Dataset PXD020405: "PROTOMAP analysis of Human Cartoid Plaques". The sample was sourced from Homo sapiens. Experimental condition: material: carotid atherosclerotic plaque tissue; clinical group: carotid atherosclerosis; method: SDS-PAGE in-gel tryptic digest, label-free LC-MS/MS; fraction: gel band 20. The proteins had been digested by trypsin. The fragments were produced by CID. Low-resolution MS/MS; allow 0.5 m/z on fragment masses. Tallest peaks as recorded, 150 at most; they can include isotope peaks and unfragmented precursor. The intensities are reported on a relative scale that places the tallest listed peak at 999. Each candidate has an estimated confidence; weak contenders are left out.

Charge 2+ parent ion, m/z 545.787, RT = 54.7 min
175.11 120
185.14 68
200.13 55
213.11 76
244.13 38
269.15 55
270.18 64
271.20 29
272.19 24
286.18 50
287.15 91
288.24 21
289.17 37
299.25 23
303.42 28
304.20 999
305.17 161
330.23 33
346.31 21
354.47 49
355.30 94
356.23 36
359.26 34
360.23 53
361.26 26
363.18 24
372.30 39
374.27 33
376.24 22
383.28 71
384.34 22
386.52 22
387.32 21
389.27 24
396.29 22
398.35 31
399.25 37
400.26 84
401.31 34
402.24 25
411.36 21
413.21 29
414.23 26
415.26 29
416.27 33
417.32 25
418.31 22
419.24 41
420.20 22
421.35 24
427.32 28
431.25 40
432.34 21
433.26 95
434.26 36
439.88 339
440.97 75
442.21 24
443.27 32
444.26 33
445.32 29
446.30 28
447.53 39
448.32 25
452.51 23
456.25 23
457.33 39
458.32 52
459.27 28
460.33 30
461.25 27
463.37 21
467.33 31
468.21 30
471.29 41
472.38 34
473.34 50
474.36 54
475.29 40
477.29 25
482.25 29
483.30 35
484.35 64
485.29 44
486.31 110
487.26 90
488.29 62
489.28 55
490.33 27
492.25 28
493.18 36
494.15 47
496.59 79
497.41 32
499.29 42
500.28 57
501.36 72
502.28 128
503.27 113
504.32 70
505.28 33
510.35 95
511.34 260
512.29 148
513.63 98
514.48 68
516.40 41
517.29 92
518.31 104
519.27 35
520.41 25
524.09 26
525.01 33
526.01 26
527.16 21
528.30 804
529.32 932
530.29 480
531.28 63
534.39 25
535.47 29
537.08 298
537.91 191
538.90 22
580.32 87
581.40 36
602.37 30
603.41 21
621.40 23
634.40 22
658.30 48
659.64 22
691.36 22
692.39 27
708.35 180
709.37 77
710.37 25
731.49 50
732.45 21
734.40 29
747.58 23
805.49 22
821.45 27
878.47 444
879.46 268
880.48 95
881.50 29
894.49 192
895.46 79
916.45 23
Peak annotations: y8 (878.47); y8^2 (439.88); precursor-H2O^2 (537.08); y8 M+1 (879.46); b5 (511.34); y6 (708.35); y1 (175.11); y4 (433.26); a4 (355.30); y5 (580.32); y6 M+1 (709.37); b4 (383.28); b3 (270.18); y2 (289.17); y5 M+1 (581.40); y4 M+1 (434.26); y7 (821.45); b9 (916.45); y3 (376.24); b4 M+1 (384.34)
Best hit: VIGLQM[Oxidation]GSNR
Probability correct: 99%
Modifications: oxidation on M6 | Calculated mass: 1089.5601 Da | Explained intensity: 22% | Bonds covered: 8 of 9 | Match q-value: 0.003 | Protein match: Transgelin (TAGLN, Q01995) | Position in protein: 174-183 | Specificity: one end was not made by the enzyme | Residues whose order the peaks leave open: V1-I2